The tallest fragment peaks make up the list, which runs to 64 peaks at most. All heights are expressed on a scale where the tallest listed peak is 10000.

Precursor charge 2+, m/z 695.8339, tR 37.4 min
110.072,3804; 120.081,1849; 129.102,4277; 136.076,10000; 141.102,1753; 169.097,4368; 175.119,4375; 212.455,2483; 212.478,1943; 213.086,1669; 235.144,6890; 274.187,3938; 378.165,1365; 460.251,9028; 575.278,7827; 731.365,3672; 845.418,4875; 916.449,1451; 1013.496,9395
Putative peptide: VYDPANGVDGEVR
Posterior probability: 99%
Alternatives: none
Mods: none
Calculated mass: 1389.6525 Da
Precursor error: +0.6 ppm
Share of listed intensity explained: 83%
Bond coverage: 8 of 12
Neutral mass: 1389.653 Da
Annotated peaks: 136.076 (imm Y), 141.102 (PA-CO internal), 169.097 (PA internal), 175.119 (y1), 213.086 (DP internal), 235.144 (a2), 274.187 (y2), 378.165 (b3), 460.251 (y4), 575.278 (y5), 731.365 (y7), 845.418 (y8), 916.449 (y9), 1013.496 (y10)

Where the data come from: The sample was obtained from Hyphomicrobium sp. MC8b. The sample: strain: MC8b; material: cells; medium: mineral minimal medium; time: exponential phase; genome: PRJEB40967. Peptides were generated by digestion with trypsin. The peptides were measured on Q Exactive HF.